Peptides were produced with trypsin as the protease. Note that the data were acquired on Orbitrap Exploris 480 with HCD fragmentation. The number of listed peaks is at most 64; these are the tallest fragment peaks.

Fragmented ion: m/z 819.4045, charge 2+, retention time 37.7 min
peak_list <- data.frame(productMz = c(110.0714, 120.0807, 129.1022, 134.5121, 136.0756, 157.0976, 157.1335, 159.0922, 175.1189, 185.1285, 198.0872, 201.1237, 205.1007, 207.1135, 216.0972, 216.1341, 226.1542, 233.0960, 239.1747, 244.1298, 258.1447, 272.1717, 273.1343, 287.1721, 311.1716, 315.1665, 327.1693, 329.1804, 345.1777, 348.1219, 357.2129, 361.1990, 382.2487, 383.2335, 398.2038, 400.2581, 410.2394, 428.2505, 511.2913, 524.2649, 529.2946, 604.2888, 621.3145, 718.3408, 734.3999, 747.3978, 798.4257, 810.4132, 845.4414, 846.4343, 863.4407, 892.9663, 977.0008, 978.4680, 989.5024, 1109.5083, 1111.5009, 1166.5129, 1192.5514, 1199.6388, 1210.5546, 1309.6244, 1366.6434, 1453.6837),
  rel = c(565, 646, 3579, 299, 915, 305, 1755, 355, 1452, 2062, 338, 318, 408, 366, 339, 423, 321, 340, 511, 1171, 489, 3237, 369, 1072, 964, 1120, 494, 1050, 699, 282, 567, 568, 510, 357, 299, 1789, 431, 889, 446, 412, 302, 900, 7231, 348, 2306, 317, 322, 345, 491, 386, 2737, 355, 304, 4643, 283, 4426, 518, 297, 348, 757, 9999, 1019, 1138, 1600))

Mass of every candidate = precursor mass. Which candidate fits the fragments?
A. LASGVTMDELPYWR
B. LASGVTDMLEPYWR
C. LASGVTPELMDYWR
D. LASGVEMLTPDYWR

LASGVTMDELPYWR, option A.

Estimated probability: 99%
Ion assignments: {"internal-GV-CO": 129.1022, "immonium Y": 136.0756, "internal-GV": 157.0976, "a2": 157.1335, "immonium W": 159.0922, "y1": 175.1189, "b2": 185.1285, "internal-ASG-H2O": 198.0872, "internal-VT": 201.1237, "internal-TM-CO": 205.1007, "internal-ASG": 216.0972, "internal-TM": 233.0960, "internal-SGV": 244.1298, "internal-GVT": 258.1447, "b4-H2O": 311.1716, "internal-ASGV": 315.1665, "b4": 329.1804, "internal-SGVT": 345.1777, "internal-TMD": 348.1219, "y2": 361.1990, "a5": 400.2581, "b5-H2O": 410.2394, "b5": 428.2505, "b6-H2O": 511.2913, "y3": 524.2649, "b6": 529.2946, "y4-NH3": 604.2888, "y4": 621.3145, "y12-H2O++": 718.3408, "y5": 734.3999, "y6": 863.4407, "y7": 978.4680, "y8": 1109.5083, "y9-H2O": 1192.5514, "y9": 1210.5546, "y10": 1309.6244, "y11": 1366.6434, "y12": 1453.6837}